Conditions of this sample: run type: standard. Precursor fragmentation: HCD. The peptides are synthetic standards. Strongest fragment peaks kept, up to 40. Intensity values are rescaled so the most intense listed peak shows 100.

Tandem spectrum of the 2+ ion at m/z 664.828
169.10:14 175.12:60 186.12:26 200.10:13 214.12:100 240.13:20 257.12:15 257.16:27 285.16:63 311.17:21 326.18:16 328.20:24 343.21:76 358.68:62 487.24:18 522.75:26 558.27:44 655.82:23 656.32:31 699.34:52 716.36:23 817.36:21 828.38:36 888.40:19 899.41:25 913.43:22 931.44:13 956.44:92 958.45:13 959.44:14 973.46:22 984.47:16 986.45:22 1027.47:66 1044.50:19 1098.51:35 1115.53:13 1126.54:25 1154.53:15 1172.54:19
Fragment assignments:
169.10 → int PA
175.12 → y1
186.12 → a3
200.10 → int AAG
214.12 → b3
257.16 → a4
285.16 → b4
326.18 → y3-NH3
343.21 → y3
487.24 → y9^2
522.75 → y10^2
558.27 → y11^2
655.82 → parent-H2O^2
656.32 → parent-H2O^2+i
699.34 → y6-NH3
716.36 → y6
828.38 → y7-NH3
899.41 → y8-NH3
956.44 → y9-NH3
958.45 → a11
973.46 → y9
986.45 → b11
1027.47 → y10-NH3
1044.50 → y10
1098.51 → y11-NH3
1115.53 → y11
1126.54 → a13
1154.53 → b13
Match: GGVAAGAEGC(cam)RPAR (highly likely, 90%)
Formula: C52H89N21O18S | Calculated mass: 1327.6415 Da | Cleavages seen: 6 of 13 | Measured neutral mass: 1327.641 Da | Order not shown by the fragments: G1-V3, G6-E8, G9-R11, P12-A13